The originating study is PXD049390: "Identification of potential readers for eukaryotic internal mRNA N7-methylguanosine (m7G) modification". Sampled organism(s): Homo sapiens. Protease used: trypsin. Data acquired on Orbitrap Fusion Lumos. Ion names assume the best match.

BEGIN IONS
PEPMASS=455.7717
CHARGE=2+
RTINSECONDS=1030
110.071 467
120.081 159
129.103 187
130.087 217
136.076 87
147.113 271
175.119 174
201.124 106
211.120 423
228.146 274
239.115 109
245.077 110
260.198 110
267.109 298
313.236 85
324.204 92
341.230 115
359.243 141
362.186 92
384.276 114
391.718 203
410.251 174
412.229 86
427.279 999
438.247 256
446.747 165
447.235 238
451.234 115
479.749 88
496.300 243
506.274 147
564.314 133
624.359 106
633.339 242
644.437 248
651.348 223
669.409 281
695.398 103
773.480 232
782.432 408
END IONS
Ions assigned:
* 147.113 = y1 +K
* 260.198 = y2 +I
* 644.437 = y6
* 773.480 = y7 +E
* 267.109 = b2 +HE
* 451.234 = b4 +IA
* 564.314 = b5 +L
* 651.348 = b6 +S
* 129.103 = y1-H2O
* 130.087 = y1-NH3
* 362.186 = b3-H2O
* 633.339 = b6-H2O
* 239.115 = a2
* 110.071 = H immonium
Shortlist:
  HEIALSIK (0.99)
PTMs: none | Chemical formula: C41H71N11O12 | Cleavages seen: 6 of 7 | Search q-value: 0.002 | Source protein: ATP-dependent RNA helicase A (DHX9, Q08211) | Residues: 799-806